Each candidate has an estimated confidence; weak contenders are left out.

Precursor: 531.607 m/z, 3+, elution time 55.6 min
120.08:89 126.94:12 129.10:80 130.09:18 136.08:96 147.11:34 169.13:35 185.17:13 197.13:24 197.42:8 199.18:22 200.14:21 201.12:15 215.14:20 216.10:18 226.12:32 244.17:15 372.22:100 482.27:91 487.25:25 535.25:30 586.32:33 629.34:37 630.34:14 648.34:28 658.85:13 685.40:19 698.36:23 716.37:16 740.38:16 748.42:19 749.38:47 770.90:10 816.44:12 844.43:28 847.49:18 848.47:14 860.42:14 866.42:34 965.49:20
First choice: RLPDFSQYVDPQK
Certainty: secure, 99%
PTMs: none
Monoisotopic mass: 1591.7995 Da
Share of listed intensity explained: 65%
Backbone bonds with an ion: 8 of 12
Order taken from the database: R1-D4, P11-Q12
Peak labels: imm(F) = 120.08; y_1-H2O+ = 129.10; y_1-NH3+ = 130.09; imm(Y) = 136.08; y_1+ = 147.11; int SQ = 216.10; int PQ = 226.12; y_3+ = 372.22; b_4+ = 482.27; y_4+ = 487.25; y_5+ = 586.32; b_5+ = 629.34; b_6-H2O+ = 698.36; b_6+ = 716.37; y_6+ = 749.38; a_7+ = 816.44; b_7+ = 844.43; y_7-NH3+ = 860.42

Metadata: The proteins underwent trypsin digestion. How were the ions fragmented? By HCD.